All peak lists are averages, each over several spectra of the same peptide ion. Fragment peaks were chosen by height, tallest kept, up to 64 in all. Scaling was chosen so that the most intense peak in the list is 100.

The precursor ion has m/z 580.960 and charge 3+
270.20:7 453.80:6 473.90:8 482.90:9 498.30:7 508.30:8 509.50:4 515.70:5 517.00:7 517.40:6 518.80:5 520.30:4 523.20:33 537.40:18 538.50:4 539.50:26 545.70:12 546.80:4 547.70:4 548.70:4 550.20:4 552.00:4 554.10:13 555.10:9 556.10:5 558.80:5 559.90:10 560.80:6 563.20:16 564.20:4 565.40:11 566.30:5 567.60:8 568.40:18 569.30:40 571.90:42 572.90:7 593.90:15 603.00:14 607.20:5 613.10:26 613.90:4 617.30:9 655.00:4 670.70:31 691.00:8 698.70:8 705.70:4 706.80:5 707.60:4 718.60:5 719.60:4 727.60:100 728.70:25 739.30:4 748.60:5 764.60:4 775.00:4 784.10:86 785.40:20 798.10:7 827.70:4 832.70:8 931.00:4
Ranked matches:
#1 SSINDFLEQLPNHAR - 99%
PTMs: none
Elemental formula: C75H117N23O25
Calculated mass: 1739.8591 Da
Bond coverage: 7 of 14
Protein match: General transcription and DNA repair factor IIH subunit tfb2 (tfb2, P87303)
Protein positions: 7-21
Organism: Schizosaccharomyces pombe
Stretches of unproven order: E8-H13, A14-R15
Fragment ions:
270.20 7 b3-H2O
453.80 6 unassigned
473.90 8 y8-H2O 2+
482.90 9 y8 2+
498.30 7 unassigned
508.30 8 unassigned
509.50 4 unassigned
515.70 5 unassigned
517.00 7 unassigned
517.40 6 unassigned
518.80 5 unassigned
520.30 4 unassigned
523.20 33 y13 3+
537.40 18 unassigned
538.50 4 unassigned
539.50 26 y9 2+
545.70 12 unassigned
546.80 4 unassigned
547.70 4 unassigned
548.70 4 unassigned
550.20 4 unassigned
552.00 4 unassigned
554.10 13 unassigned
555.10 9 unassigned
556.10 5 unassigned
558.80 5 unassigned
559.90 10 unassigned
560.80 6 unassigned
563.20 16 unassigned
564.20 4 unassigned
565.40 11 b10-H2O 2+
566.30 5 unassigned
567.60 8 unassigned
568.40 18 unassigned
569.30 40 unassigned
571.90 42 unassigned
572.90 7 unassigned
593.90 15 unassigned
603.00 14 unassigned
607.20 5 unassigned
613.10 26 y10 2+
613.90 4 unassigned
617.30 9 unassigned
655.00 4 unassigned
670.70 31 y11 2+
691.00 8 unassigned
698.70 8 unassigned
705.70 4 unassigned
706.80 5 unassigned
707.60 4 unassigned
718.60 5 unassigned
719.60 4 unassigned
727.60 100 y12 2+
728.70 25 unassigned
739.30 4 unassigned
748.60 5 b13 2+
764.60 4 unassigned
775.00 4 unassigned
784.10 86 y13 2+ or b14 2+
785.40 20 unassigned
798.10 7 unassigned
827.70 4 unassigned
832.70 8 unassigned
931.00 4 unassigned

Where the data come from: The biological source of the sample is Schizosaccharomyces pombe. The spectra were recorded with CID fragmentation. Fragment tolerance: 0.5 m/z.